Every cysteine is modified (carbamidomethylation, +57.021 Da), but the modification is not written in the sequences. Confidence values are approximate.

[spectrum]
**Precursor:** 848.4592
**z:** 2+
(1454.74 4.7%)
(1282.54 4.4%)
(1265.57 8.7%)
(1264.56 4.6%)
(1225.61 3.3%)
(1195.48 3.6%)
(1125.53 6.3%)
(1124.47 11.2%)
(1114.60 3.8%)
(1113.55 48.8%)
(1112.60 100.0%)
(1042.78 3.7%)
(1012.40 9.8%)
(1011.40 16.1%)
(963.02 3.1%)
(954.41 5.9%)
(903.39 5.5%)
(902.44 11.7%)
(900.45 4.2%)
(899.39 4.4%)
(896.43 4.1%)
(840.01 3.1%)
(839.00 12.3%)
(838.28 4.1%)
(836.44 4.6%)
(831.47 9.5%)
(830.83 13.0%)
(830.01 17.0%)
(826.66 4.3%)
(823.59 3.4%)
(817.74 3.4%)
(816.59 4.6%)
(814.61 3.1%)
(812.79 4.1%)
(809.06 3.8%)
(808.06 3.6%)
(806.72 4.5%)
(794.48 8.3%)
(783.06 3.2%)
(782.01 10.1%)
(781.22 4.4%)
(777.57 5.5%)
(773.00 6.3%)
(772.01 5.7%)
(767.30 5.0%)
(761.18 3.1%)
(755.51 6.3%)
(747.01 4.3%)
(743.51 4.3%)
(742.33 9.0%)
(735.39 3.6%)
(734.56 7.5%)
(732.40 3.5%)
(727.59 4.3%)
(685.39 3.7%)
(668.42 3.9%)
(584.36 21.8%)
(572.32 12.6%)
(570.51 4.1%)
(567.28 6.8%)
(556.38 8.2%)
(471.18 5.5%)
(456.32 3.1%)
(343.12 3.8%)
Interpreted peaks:
- 471.18: b4
- 556.38: a5
- 567.28: b5-NH3
- 584.36: b5
- 742.33: y7
- 743.51: y7 M+1
- 794.48: b7
- 902.44: y8
- 903.39: y8 M+1
- 954.41: b8
- 1112.60: y10
- 1113.55: y10 M+1
- 1225.61: y11
- 1454.74: y13
Peptide candidates:
#1 IQDNIPICPSIIGQK - 0.90
Mods: only the fixed ones
Theoretical neutral mass: 1694.9025 Da
Precursor error: +0.8 ppm
Cleavages seen: 5 of 14
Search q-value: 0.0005
Order not fixed by the main ion series: I1-Q2, D3-N4, P6-I7, P9-K15

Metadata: The analysed material came from Ceratopteris richardii. Enzymatic digestion was performed using trypsin. Acquisition instrument: Orbitrap Fusion. Fragment m/z values are accurate only to about 0.5.